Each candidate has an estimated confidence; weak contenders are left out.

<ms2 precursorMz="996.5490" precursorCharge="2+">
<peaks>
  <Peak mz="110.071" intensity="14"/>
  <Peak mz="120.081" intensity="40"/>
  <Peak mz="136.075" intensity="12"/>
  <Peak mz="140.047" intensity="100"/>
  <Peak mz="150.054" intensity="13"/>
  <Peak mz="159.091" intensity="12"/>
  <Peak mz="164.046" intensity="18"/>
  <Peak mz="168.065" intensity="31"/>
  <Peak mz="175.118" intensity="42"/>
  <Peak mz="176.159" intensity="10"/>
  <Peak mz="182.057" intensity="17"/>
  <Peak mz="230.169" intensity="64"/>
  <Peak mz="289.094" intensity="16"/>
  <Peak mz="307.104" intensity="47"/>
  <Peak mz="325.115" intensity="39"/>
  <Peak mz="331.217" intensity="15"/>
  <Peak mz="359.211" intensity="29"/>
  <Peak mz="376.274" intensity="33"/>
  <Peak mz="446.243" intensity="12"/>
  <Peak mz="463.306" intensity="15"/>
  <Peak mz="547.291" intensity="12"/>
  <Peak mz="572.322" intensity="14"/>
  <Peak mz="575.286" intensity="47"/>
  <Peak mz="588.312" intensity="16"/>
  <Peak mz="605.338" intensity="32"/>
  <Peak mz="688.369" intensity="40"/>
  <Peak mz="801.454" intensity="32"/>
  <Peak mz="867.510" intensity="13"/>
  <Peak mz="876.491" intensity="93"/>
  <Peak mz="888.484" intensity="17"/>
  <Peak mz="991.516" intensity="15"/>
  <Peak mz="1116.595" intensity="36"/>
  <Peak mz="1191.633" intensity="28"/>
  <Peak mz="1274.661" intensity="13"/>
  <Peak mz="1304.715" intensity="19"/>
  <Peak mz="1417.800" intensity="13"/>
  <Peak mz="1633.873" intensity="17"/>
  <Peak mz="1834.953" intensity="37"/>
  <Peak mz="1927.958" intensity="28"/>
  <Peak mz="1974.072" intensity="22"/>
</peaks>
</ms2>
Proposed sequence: (tmt)-ESELLSLDGTIPVSFR
Reliability: 99%
Runners-up: none found
Modifications: a TMT 6/10/11-plex tag on the N-terminus
Monoisotopic mass: 1991.0778 Da
Intensity explained: 56%
Backbone bonds with an ion: 11 of 15
Protein match: Tumor susceptibility gene 101 protein (NEMVEDRAFT_v1g244032, A7SAT5)
Residues: 48-63
Organism: Nematostella vectensis
Residues whose order the peaks leave open: G9-T10, P12-F15
Fragment matches: 876.491: y8+, 230.169: cleaved tag, 575.286: b3+, 175.118: y1+, 120.081: Imm-F, 688.369: b4+, 1116.595: b8+, 605.338: y5+, 801.454: b5+, 359.211: b1+, 1191.633: y11+, 1304.715: y12+, 888.484: b6+, 1633.873: y15+, 588.312: y5-NH3+, 331.217: a1+, 991.516: y9+, 1417.800: y13+, 1274.661: b10+, 547.291: a3+, 446.243: b2+

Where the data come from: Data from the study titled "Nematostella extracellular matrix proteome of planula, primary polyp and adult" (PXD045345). Organism: Nematostella vectensis. Conditions of this sample: material: decellularized mesoglea (extracellular matrix). enzyme=trypsin. Measurements were performed with Q Exactive as the instrument.